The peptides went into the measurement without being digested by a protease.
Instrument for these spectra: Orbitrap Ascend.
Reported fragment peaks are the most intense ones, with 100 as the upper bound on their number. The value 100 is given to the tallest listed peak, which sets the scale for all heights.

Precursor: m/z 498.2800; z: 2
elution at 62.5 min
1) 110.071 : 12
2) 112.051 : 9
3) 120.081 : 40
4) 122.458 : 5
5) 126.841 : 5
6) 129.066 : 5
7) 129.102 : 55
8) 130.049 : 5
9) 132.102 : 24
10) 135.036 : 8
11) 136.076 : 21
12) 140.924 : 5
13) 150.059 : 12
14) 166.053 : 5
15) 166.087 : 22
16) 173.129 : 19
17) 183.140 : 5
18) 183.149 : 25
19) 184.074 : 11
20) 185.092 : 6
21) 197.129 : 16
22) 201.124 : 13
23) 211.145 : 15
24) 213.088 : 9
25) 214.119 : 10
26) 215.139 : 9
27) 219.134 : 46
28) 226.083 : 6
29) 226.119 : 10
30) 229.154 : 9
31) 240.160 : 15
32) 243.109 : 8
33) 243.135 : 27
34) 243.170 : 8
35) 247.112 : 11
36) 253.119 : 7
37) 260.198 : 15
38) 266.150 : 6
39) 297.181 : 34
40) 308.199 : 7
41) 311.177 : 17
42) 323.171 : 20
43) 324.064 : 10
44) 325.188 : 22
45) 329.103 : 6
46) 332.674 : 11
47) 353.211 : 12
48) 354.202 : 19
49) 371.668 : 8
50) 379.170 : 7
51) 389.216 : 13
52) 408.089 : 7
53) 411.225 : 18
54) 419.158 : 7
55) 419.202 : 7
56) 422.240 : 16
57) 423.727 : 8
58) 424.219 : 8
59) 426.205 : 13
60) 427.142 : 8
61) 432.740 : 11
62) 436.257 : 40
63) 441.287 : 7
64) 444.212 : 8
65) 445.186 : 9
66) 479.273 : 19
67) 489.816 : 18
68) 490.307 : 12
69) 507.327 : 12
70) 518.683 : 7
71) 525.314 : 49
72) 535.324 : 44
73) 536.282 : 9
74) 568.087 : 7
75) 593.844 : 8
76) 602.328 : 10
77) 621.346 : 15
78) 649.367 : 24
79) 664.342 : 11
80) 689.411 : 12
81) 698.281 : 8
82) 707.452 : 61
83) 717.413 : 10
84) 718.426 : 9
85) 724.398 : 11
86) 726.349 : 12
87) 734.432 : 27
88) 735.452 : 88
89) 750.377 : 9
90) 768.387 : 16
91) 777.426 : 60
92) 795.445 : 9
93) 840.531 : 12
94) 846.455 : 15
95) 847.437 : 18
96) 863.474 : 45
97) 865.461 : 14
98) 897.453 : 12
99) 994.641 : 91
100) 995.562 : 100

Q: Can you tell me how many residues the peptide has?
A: A total of 9 residues.

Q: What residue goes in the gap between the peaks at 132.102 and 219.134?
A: Difference 87.032, in line with serine (S) (residue mass 87.032).

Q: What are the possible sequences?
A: LPPQVNQSL, 98%

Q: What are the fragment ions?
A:
| m/z | ion |
|---|---|
| 132.102 | y1 +L |
| 219.134 | y2 +S |
| 211.145 | b2 +LP |
| 308.199 | b3 +P |
| 436.257 | b4 +Q |
| 535.324 | b5 +V |
| 649.367 | b6 +N |
| 777.426 | b7 +Q |
| 201.124 | y2-H2O |
| 444.212 | y4-NH3 |
| 768.387 | y7-NH3 |
| 846.455 | b8-H2O |
| 847.437 | b8-NH3 |
| 183.149 | a2 |
| 507.327 | a5 |

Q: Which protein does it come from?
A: Golgi reassembly-stacking protein 2 (GORASP2, Q9H8Y8), residues 282 to 290.

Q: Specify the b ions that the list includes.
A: b2, b3, b4, b5, b6 and b7.